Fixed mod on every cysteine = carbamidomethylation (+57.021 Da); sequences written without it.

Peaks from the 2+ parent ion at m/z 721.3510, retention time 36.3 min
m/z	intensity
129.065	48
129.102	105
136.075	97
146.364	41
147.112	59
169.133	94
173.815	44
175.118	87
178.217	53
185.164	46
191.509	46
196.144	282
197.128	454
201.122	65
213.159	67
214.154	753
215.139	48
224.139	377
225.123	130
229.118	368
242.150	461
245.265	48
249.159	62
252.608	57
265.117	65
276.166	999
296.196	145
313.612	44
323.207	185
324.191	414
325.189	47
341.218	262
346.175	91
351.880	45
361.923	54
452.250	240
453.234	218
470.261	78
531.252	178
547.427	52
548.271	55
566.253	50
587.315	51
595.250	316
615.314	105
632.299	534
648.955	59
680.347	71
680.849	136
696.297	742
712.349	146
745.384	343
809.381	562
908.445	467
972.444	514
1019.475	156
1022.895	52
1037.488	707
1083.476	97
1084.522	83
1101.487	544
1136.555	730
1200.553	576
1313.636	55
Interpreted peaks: 175.12 = y1 +R; 276.17 = y2 +T; 595.25 = y5 +GM(ox)D; 696.30 = y6 +T; 809.38 = y7 +I; 972.44 = y8 +Y; 1101.49 = y9 +E; 1200.55 = y10 +V; 1313.64 = y11 +L; 242.15 = b2 +QL; 341.22 = b3 +V; 470.26 = b4 +E; 531.25 = y5-CH4SO; 632.30 = y6-CH4SO; 745.38 = y7-CH4SO; 908.45 = y8-CH4SO; 1037.49 = y9-CH4SO; 1083.48 = y9-H2O; 1136.56 = y10-CH4SO; 224.14 = b2-H2O; 225.12 = b2-NH3; 323.21 = b3-H2O; 324.19 = b3-NH3; 452.25 = b4-H2O; 453.23 = b4-NH3; 615.31 = b5-H2O; 214.15 = a2; 712.35 = parent-H2O++; 185.16 = internal LV-CO; 197.13 = internal IT-H2O; 201.12 = internal VE-CO; 213.16 = internal LV; 215.14 = internal IT; 229.12 = internal VE; 136.08 = imm. Y
Proposed peptides:
1. QLVEYITGM(ox)DTR 99%
Molecular formula: C61H100N16O22S
Intensity explained: 85%
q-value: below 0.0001
Protein: Cell division protein FtsA (ftsA, A5FIX0)
Location: 341-352
Order not fixed by the main ion series: G8-D10

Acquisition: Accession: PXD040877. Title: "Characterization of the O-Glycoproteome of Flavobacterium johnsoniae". Organism(s): Flavobacterium johnsoniae UW101. Digestion of the proteins employed trypsin. The mass spectrometer was Orbitrap Fusion Lumos.